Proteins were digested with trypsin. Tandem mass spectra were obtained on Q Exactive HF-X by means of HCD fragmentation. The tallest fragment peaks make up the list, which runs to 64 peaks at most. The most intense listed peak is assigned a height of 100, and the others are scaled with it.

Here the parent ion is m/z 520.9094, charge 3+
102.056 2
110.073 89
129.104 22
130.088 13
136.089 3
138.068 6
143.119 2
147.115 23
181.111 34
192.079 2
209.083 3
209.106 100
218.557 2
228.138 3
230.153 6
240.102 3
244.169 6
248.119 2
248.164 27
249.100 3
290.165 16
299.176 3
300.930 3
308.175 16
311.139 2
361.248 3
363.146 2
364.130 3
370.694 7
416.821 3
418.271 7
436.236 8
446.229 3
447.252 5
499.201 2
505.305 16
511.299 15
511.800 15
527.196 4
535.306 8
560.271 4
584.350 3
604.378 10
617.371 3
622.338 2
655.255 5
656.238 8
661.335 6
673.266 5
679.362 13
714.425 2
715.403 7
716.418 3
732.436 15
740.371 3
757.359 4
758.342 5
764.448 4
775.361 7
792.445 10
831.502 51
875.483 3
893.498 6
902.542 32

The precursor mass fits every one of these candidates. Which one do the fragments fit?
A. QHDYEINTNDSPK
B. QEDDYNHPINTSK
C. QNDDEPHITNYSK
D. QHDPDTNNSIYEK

QHDYEINTNDSPK, option A. Matched b and y ion counts: 6 for A, 1 for B, 1 for C and 1 for D.

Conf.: confident
Assignments: imm H 110.073, y1 147.115, y1-H2O 129.104, y1-NH3 130.088, b5-NH3 656.238, y7 775.361, y2 244.169, y7-NH3 758.342, b5 673.266, b5-H2O 655.255, b4-NH3 527.196, y5 560.271, y7-H2O 757.359, b3-NH3 364.130, b2-NH3 249.100, y4 446.229, b3-H2O 363.146, b2-H2O 248.119, imm E 102.056
Probably mixed in: HAVQVSGLTK (2+), giving b2 209.106, y2 248.164, b3 308.175, y3 361.248, y4 418.271, b4 436.236, y5 505.305, b5 535.306, y6 604.378, b6 622.338, b7 679.362, y7 732.436, b8 792.445, y8 831.502, b9 893.498, y9 902.542